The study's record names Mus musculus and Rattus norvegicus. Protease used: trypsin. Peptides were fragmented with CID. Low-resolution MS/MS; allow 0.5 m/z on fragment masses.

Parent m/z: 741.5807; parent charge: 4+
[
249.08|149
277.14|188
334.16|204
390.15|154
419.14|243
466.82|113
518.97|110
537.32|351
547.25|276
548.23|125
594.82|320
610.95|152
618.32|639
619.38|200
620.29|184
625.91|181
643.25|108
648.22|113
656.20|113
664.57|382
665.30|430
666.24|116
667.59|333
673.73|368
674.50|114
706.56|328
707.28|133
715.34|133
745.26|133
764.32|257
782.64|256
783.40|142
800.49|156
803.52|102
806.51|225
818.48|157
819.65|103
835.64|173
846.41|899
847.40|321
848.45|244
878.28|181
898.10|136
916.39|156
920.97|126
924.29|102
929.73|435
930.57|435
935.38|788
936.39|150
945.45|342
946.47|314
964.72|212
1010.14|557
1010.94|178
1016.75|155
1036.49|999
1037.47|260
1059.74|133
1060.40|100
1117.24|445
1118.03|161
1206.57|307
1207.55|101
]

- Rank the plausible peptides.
  KNHEM[+15.9949]FEGNDKYEGYC[+57.0215]VDLASEIAK - very high

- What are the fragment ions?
    466.82 b7^2+
  547.25 y5
  548.23 y5 M+1
  618.32 y6
  619.38 y6 M+1
  656.20 b5
  673.73 b11^2+ or b16^3+
  745.26 b18^3+
  806.51 b20^3+
  835.64 b21^3+
  846.41 y8
  847.40 y8 M+1
  920.97 b15-18^2+
  929.73 b15^2+
  945.45 y9
  1010.14 b16^2+
  1016.75 y18^2+
  1059.74 b17^2+
  1117.24 b18^2+

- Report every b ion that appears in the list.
  b5, b7, b15, b16, b17, b18, b20 and b21.

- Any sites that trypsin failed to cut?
  2 left uncut: after K1 and K11.

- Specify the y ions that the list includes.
  y5, y6, y8, y9 and y18.

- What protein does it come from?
  Glutamate receptor 4 (Gria4, Q9Z2W8, Mus musculus), residues 432 to 456 (not unique: other genes encoding it, 2).